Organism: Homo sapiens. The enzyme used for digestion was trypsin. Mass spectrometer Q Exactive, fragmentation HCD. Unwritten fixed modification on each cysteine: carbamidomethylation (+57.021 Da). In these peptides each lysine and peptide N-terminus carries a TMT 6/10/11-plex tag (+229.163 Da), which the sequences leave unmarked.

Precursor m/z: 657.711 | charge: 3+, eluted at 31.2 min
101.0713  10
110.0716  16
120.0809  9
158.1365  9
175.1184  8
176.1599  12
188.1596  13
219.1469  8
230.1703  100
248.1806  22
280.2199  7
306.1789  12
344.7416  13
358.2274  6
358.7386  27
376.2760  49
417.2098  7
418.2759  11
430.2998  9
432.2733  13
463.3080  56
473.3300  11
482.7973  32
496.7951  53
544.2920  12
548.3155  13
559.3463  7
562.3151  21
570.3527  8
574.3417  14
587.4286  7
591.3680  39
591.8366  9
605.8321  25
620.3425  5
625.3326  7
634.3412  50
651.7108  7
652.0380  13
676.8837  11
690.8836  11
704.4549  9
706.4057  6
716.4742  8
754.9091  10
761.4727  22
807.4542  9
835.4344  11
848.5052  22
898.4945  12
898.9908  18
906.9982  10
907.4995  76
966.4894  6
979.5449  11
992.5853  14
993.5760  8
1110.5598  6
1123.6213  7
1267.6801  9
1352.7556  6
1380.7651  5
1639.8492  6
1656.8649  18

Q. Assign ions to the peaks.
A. y1 376.28 | y2 463.31 | y3 591.37 | y4 704.45 | y5 761.47 | y6 848.51 | y7 979.54 | b1 587.43 | b2 716.47 | b2 2+ 358.74 | b3 2+ 432.27 | b4 992.59 | b4 2+ 496.80 | b5 1123.62 | b5 2+ 562.32 | b6 2+ 605.83 | b7 1267.68 | b7 2+ 634.34 | b8 1380.77 | b8 2+ 690.88 | b9 2+ 754.91 | y3-NH3 574.34 | b7-H2O 2+ 625.33 | prec-H2O 3+ 651.71 | prec-NH3 3+ 652.04 | immonium Q 101.07 | immonium F 120.08 | cleaved tag 230.17

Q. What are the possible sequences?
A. KEFEMSGLQSK (confident, 99%)